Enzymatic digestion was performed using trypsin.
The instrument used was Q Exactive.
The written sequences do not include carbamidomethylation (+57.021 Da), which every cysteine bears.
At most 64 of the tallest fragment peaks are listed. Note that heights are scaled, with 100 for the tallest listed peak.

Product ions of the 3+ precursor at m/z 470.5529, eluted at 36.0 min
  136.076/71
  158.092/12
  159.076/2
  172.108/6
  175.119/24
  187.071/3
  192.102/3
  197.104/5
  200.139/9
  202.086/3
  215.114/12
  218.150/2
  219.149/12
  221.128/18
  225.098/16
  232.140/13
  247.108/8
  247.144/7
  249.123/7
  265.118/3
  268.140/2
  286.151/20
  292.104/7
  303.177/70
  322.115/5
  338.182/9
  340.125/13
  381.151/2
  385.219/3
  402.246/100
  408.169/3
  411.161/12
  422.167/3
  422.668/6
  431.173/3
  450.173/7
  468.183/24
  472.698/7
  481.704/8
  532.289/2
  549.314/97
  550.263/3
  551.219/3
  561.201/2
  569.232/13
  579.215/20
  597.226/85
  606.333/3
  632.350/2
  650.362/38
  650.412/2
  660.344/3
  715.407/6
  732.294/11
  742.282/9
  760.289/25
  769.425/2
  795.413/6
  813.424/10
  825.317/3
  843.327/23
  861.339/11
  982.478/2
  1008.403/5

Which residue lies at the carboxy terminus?
It is arginine (R).

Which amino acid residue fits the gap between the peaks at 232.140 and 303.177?
Observed difference: 71.037. Matching residue: alanine (A). Residue mass: 71.037.

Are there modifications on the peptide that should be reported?
The answer is no.

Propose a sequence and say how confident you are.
{"HSDAGEYTFVAGR": "firm, 99%"}

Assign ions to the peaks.
136.076 -> Y immonium, 158.092 -> y1-NH3, 159.076 -> int DA-CO, 175.119 -> y1, 187.071 -> int DA, 197.104 -> a2, 215.114 -> y2-NH3, 219.149 -> int FV-CO, 221.128 -> int TF-CO, 225.098 -> b2, 232.140 -> y2, 247.108 -> int YT-H2O, 247.144 -> int FV, 249.123 -> int TF, 265.118 -> int YT, 286.151 -> y3-NH3, 303.177 -> y3, 322.115 -> b3-H2O, 340.125 -> b3, 385.219 -> y4-NH3, 402.246 -> y4, 411.161 -> b4, 422.167 -> b8-H2O(2+), 431.173 -> b8(2+), 450.173 -> b5-H2O, 468.183 -> b5, 532.289 -> y5-NH3, 549.314 -> y5, 569.232 -> a6, 579.215 -> b6-H2O, 597.226 -> b6, 632.350 -> y6-H2O, 650.362 -> y6, 732.294 -> a7, 742.282 -> b7-H2O, 760.289 -> b7, 795.413 -> y7-H2O, 813.424 -> y7, 843.327 -> b8-H2O, 861.339 -> b8, 1008.403 -> b9

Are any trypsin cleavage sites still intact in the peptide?
Missed sites: 0.

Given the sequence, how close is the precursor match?
theoretical_mz=470.5530; error=-0.2 ppm.

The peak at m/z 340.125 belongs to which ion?
The signal at m/z 340.125 is annotated b3: the first 3 residues (HSD), charge 1+.

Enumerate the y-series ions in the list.
y1, y2, y3, y4, y5, y6 and y7.